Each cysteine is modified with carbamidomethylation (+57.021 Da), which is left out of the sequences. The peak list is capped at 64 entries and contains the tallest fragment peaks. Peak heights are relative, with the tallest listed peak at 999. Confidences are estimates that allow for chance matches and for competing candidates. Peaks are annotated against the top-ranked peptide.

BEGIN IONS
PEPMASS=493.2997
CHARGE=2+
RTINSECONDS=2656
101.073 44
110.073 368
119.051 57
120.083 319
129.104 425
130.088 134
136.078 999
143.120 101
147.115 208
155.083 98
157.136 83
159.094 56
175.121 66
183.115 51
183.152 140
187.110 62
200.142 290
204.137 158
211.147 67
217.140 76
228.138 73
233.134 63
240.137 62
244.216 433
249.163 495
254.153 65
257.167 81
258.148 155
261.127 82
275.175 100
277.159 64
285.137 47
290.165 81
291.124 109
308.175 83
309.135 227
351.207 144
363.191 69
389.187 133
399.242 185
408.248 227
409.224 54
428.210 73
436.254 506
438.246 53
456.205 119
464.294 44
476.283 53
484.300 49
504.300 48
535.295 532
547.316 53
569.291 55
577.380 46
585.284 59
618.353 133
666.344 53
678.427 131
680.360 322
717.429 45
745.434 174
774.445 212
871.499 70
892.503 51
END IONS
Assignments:
| m/z | ion |
|---|---|
| 147.12 | y1 |
| 204.14 | y2 |
| 351.21 | y3 |
| 464.29 | y4 |
| 577.38 | y5 |
| 678.43 | y6 |
| 408.25 | y7++ |
| 308.18 | b3 |
| 409.22 | b4 |
| 129.10 | y1-H2O |
| 130.09 | y1-NH3 |
| 187.11 | y2-NH3 |
| 399.24 | y7-H2O++ |
| 290.17 | b3-H2O |
| 504.30 | b5-H2O |
| 143.12 | a2 |
| 484.30 | precursor-H2O++ |
| 110.07 | H immonium |
| 120.08 | F immonium |
Peptide candidates: {"GLHTIIFGK": 0.99}
Calculated mass: 984.5757 Da | Backbone bonds with an ion: 7 of 8 | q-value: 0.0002 | Measured neutral mass: 984.585 Da | Residues the ladder does not order: G1-L2
Apparently also in the isolation window: YIGNHFPIPYQK [z=3] - y2 275.18, b2 277.16, y4 535.30, b5 585.28, y6 745.43, y7 892.50

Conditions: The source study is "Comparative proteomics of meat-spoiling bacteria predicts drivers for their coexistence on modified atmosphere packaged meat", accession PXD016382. Sample details: material: bacterial cells; medium: meat simulation medium; time: exponential growth phase. The digesting enzyme was trypsin. Measured on Q Exactive HF-X (HCD).